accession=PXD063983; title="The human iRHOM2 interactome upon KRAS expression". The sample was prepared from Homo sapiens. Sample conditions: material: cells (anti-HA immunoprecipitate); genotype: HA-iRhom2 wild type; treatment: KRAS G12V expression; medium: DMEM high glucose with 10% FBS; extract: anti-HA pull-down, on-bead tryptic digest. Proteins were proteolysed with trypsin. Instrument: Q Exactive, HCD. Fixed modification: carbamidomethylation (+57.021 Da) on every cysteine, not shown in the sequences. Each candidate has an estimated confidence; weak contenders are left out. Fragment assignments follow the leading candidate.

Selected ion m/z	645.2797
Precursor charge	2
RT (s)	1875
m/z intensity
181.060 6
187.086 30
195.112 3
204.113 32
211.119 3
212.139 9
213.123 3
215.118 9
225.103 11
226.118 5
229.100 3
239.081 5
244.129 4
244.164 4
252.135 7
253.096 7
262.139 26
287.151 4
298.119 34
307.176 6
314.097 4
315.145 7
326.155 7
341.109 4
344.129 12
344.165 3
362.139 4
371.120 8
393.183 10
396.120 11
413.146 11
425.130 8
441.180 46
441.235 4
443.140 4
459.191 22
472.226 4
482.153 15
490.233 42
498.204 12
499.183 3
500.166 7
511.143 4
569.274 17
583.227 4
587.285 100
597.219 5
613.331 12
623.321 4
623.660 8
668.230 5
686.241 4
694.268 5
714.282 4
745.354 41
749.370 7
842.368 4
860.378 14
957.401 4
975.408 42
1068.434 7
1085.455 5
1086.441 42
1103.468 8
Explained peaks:
y2+ +DK	262.139
y3+ +M	393.183
y4+ +P	490.233
y5+ +P	587.285
y7+ +TG	745.354
y8+ +D	860.378
y9+ +D	975.408
y10+ +Q	1103.468
b2+ +WQ	315.145
y2-H2O+	244.129
y4-H2O+	472.226
y5-H2O+	569.274
y8-H2O+	842.368
y9-H2O+	957.401
y10-H2O+	1085.455
y10-NH3+	1086.441
b2-NH3+	298.119
b3-NH3+	413.146
b6-NH3+	686.241
a2+	287.151
int PP	195.112
int PM	229.100
int GPP	252.135
int PPM	326.155
int PMD	344.129
int PPMD	441.180
Peptide call: WQDDTGPPMDK
Confidence: 0.99
Modifications: none; Elemental formula: C55H80N14O20S; Calculated mass: 1288.5394 Da; Explained intensity: 62%; Bond coverage: 8 of 10; Source protein: Inactive rhomboid protein 2 (RHBDF2, Q6PJF5); Residues: 526-536; Protein's organism: Homo sapiens; Observed mass: 1288.545 Da; Residues whose order the peaks leave open: T5-G6, D10-K11